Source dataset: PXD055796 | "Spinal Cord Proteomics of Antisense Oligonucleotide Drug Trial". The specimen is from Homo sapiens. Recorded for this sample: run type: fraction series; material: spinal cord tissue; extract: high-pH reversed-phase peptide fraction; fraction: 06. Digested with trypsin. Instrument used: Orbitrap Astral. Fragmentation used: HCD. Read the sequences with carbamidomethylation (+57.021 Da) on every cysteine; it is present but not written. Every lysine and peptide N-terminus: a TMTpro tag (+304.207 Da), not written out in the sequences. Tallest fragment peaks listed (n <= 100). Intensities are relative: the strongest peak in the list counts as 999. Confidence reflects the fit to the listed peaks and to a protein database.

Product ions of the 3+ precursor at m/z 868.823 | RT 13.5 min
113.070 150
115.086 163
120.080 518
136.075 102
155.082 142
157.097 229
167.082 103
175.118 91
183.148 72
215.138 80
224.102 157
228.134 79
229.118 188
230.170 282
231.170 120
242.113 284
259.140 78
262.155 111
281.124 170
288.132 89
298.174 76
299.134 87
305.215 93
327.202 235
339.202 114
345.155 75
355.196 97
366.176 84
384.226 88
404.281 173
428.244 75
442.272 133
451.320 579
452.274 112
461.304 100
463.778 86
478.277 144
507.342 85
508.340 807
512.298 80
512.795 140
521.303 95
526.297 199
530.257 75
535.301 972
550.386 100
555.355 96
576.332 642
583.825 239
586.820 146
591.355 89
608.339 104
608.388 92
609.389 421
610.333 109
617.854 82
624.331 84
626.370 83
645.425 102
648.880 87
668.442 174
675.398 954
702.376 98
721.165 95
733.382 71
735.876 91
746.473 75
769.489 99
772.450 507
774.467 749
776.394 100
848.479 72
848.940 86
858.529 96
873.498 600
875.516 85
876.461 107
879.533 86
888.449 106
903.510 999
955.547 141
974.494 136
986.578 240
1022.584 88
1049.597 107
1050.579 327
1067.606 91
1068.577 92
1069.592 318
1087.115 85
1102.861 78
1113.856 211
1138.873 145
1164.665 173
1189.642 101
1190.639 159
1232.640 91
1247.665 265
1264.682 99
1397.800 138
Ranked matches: {"VGDVVEFRGPSGLLTYTGK as its M+1 isotope": 0.90}
Modified residues: only the fixed ones
Formula: C106[13C]14H193N25[15N]4O34
Theoretical neutral mass: 2602.4616 Da
Matched intensity: 51%
Backbone bonds with an ion: 14 of 18
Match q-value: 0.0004
Source protein: NADH-cytochrome b5 reductase 1 (CYB5R1, Q9UHQ9)
Organism: Homo sapiens
Measured neutral mass: 2603.447 Da (M+1 peak)
Fragment annotation: 120.08: F immonium; 136.08: Y immonium; 155.08: internal GP; 215.14: internal LT; 224.10: internal GPS-H2O; 229.12: internal VE; 242.11: internal GPS; 299.13: internal GPSG; 305.22: whole tag; 355.20: internal PSGL; 404.28: b1; 428.24: y5-H2O++; 451.32: y1; 461.30: b2; 508.34: y2; 576.33: b3; 609.39: y3; 675.40: b4; 746.47: a5; 772.45: y4; 774.47: b5; 873.50: y5; 875.52: a6; 903.51: b6; 986.58: y6; 1022.58: a7; 1050.58: b7; 1068.58: b18-NH3++; 1189.64: b8-NH3; 1190.64: b8-NH3 13C; 1397.80: y11